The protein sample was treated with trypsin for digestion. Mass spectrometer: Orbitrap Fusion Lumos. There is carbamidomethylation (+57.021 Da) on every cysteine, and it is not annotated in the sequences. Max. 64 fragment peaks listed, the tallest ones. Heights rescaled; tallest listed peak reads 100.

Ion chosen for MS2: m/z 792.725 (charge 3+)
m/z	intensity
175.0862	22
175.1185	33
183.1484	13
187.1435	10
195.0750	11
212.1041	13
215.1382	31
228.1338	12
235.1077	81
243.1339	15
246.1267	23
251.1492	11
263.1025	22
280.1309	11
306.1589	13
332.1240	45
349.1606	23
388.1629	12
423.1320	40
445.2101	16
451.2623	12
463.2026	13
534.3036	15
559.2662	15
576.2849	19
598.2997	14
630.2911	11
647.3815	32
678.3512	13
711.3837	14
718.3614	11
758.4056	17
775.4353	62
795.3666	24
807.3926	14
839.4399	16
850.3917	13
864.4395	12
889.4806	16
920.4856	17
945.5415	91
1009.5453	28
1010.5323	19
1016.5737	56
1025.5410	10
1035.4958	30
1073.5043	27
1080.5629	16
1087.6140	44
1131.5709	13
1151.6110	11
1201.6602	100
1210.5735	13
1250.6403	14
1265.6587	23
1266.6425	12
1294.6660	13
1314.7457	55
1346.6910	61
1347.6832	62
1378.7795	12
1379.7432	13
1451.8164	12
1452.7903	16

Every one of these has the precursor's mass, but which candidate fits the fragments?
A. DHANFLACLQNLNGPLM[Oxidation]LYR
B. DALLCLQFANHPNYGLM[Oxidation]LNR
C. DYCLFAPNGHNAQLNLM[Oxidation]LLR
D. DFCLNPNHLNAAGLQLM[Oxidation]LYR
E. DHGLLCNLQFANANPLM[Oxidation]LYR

Best fit: D

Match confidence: 99%
Assigned peaks: 1201.6602 y11-CH4SO; 945.5415 y8-CH4SO; 235.1077 a2; 1314.7457 y12-CH4SO; 1087.6140 y10-CH4SO; 423.1320 b3; 175.1185 y1; 647.3815 y5-CH4SO; 1009.5453 y8; 1265.6587 y11; 263.1025 b2; 758.4056 y13++; 839.4399 y6; 534.3036 y4-CH4SO; 711.3837 y5; 598.2997 y4; 451.2623 y3; 1151.6110 y10